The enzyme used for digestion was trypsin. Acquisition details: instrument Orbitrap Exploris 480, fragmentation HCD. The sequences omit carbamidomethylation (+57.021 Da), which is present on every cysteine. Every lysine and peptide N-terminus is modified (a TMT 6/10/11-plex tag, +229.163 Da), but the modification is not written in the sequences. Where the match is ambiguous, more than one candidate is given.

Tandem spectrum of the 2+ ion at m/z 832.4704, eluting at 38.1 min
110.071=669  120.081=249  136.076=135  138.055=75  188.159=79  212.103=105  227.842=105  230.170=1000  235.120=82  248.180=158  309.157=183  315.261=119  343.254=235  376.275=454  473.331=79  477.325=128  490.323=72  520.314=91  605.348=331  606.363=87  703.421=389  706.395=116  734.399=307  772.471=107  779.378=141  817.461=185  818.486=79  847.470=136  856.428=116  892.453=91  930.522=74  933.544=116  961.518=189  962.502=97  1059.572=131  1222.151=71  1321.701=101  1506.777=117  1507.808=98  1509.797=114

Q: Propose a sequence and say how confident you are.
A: LFDEINPETK, confident

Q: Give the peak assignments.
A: 376.275: y1 | 477.325: y2 | 606.363: y3 | 703.421: y4 | 817.461: y5 | 1059.572: y7 | 1321.701: y9 | 343.254: b1 | 490.323: b2 | 605.348: b3 | 734.399: b4 | 847.470: b5 | 961.518: b6 | 315.261: a1 | 706.395: a4 | 212.103: int. NP | 120.081: imm(F) | 230.170: cleaved tag

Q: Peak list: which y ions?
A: y1, y2, y3, y4, y5, y7 and y9.

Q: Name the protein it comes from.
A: Protein Z-dependent protease inhibitor (SERPINA10, Q9UK55), residues 220 to 229.

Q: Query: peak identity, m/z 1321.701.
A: m/z 1321.701, ion y9, the last 9 residues (FDEINPETK), charge 1+.